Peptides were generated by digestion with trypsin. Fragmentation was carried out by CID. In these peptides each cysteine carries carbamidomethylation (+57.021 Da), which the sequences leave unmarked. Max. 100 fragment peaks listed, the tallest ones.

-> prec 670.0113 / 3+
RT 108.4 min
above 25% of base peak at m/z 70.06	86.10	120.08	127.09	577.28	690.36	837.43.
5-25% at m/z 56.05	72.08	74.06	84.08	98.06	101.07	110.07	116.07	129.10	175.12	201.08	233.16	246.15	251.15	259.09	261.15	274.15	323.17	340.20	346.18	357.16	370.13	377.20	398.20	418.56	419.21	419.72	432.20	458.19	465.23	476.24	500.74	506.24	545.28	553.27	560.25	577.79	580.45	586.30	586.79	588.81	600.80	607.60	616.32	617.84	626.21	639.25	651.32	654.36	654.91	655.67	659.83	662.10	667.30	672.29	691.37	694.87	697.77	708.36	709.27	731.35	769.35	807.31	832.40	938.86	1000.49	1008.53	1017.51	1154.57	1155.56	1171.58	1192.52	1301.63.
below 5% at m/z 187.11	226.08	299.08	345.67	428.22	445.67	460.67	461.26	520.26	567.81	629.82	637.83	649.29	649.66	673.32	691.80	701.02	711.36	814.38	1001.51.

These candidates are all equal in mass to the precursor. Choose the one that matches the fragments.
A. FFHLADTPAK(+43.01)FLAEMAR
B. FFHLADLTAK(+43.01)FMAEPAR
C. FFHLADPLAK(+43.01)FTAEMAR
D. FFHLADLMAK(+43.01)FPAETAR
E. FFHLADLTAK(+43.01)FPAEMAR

A.

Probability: 0.90
Assignments: 70.06 [imm. P], 74.06 [imm. T], 86.10 [imm. L/I], 120.08 [imm. F], 175.12 [y1], 201.08 [internal-AE], 246.15 [y2], 251.15 [internal-HL], 340.20 [internal-PAK(+43.01)], 377.20 [y3], 419.21 [y7 2+], 432.20 [b3], 465.23 [b8 2+], 500.74 [b9 2+], 506.24 [y4], 545.28 [b4], 560.25 [y5-NH3], 577.28 [y5], 577.79 [b10-NH3 2+], 586.30 [b10 2+], 588.81 [y10 2+], 616.32 [b5], 651.32 [b11-NH3 2+], 659.83 [b11 2+], 673.32 [y6-NH3], 690.36 [y6], 731.35 [b6], 814.38 [b7-H2O], 832.40 [b7], 837.43 [y7], 1000.49 [b9], 1008.53 [y8], 1154.57 [b10-NH3], 1171.58 [b10], 1301.63 [b11-NH3]